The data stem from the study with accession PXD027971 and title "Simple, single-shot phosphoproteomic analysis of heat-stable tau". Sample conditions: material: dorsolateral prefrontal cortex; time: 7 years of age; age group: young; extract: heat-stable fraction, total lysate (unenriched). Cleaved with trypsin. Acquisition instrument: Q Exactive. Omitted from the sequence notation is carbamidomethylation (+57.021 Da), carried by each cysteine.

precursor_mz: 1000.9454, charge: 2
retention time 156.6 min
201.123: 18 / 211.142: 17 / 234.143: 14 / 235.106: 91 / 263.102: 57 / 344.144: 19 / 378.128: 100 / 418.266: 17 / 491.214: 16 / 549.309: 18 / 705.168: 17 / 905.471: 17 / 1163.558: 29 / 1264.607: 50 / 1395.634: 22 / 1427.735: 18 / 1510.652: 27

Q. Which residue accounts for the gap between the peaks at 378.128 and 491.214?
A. That is a gap of 113.086, so it matches leucine or isoleucine (L/I) (residue mass 113.084).

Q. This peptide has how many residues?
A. It has 17 residues.

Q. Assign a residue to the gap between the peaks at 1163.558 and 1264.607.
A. The residue matching the gap of 101.049 is threonine (T), residue mass 101.048.

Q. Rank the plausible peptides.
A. DFDLDMTEEEVQMALSK
Match probability: 0.99
Close rivals: none

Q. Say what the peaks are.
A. {"int LS": 201.123, "y2": 234.143, "a2": 235.106, "b2": 263.102, "int DLD": 344.144, "b3": 378.128, "y4": 418.266, "b4": 491.214, "y5": 549.309, "y8": 905.471, "y10": 1163.558, "y11": 1264.607, "y12": 1395.634, "y13": 1510.652}

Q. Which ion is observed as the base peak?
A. The peak at m/z 378.128 is the ion b3, which here means the first 3 residues (DFD), charge 1+.